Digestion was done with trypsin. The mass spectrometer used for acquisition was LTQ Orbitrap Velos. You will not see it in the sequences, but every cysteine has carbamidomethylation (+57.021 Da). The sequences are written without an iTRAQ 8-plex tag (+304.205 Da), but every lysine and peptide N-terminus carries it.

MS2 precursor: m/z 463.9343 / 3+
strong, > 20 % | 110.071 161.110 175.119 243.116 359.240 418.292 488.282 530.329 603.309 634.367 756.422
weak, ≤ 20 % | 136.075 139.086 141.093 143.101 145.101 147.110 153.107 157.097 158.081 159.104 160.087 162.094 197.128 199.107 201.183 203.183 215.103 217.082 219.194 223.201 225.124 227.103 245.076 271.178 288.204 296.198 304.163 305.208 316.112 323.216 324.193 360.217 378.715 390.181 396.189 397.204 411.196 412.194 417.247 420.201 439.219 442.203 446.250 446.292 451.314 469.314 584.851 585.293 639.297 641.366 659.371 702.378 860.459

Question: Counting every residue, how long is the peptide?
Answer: Residue count: 9.

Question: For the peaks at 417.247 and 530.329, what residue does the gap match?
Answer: The difference is 113.082, which corresponds to leucine or isoleucine (L/I), residue mass 113.084.

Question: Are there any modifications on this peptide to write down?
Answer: Modifications to report: none.

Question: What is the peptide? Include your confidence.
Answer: ITDPEILER (0.99)

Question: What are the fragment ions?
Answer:
- 175.119: y1
- 304.163: y2
- 417.247: y3
- 530.329: y4
- 659.371: y5
- 756.422: y6
- 378.715: y6^2
- 418.292: b1
- 634.367: b3
- 860.459: b5
- 641.366: y5-18

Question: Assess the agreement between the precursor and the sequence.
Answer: -0.5 ppm, based on a calculated m/z of 463.9345.

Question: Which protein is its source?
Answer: 5-oxoprolinase (PTTT1_LOCUS31126, A0A8J9SC64), residues 1144 to 1152.

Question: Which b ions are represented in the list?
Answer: b1, b3 and b5.

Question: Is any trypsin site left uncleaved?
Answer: Missed sites: 0.